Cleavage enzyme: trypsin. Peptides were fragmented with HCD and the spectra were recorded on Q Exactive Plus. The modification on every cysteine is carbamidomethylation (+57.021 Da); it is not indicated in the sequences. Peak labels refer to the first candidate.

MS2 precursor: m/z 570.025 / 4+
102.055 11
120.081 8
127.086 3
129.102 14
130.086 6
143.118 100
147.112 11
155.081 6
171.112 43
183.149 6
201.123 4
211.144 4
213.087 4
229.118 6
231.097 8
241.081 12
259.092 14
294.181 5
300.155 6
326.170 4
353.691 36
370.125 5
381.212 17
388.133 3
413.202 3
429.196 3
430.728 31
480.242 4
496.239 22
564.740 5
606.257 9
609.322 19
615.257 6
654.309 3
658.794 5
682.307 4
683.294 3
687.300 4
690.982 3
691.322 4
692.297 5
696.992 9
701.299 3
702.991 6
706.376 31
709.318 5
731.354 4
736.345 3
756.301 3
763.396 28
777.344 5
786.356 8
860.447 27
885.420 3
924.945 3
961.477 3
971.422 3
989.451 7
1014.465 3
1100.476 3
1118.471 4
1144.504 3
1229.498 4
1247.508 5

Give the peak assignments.
mz,ion
147.112,y1
294.181,y2
381.212,y3
496.239,y4
609.322,y5
706.376,y6
353.691,y6 2+
763.396,y7
860.447,y8
430.728,y8 2+
924.945,y16 2+
702.991,y18 3+
171.112,b2
300.155,b3
429.196,b4
658.794,b11 2+
709.318,b12 2+
786.356,b14 2+
129.102,y1-H2O
130.086,y1-NH3
777.344,b14-H2O 2+
143.118,a2
127.086,internal PG-CO
155.081,internal PG
183.149,internal PL-CO
201.123,internal VE-CO
211.144,internal PL
229.118,internal VE
231.097,internal EE-CO
241.081,internal EE-H2O
259.092,internal EE
326.170,internal PLD
370.125,internal EEE-H2O
388.133,internal EEE
413.202,internal PLDS
480.242,internal PGPLD
102.055,imm. E
120.081,imm. F

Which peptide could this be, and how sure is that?
1) AVEEEEKEKEDTPGPLDSFK [99%]

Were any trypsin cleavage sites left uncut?
The missed-cleavage count is 2, with no cut after K7 and K9.